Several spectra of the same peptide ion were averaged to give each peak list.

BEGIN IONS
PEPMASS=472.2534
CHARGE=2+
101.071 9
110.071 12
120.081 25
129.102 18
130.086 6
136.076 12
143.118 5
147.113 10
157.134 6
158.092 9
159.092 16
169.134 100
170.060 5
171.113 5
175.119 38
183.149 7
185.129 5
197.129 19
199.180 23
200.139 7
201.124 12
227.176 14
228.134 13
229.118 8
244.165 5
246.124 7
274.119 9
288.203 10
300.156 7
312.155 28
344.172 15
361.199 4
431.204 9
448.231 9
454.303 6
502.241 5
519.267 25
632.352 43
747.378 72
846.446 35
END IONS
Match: PVDIASWR
Estimated confidence: very high, 99%
PTMs: none
From protein: Acetylglutamate kinase (argB, P0A6C8)
Protein's organism: Escherichia coli
Fragment assignments: int. IA-CO (157.134), y1-NH3 (158.092), W immonium (159.092), a2 (169.134), y1 (175.119), int. IA (185.129), b2 (197.129), int. DI-CO (201.124), int. DI (229.118), int. SW-CO (246.124), int. SW (274.119), int. DIA (300.156), b3 (312.155), y2-NH3 (344.172), y2 (361.199), y3-NH3 (431.204), y3 (448.231), y4-NH3 (502.241), y4 (519.267), y5 (632.352), y6 (747.378), y7 (846.446)

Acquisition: The material is from Escherichia coli. Precursors were fragmented using HCD.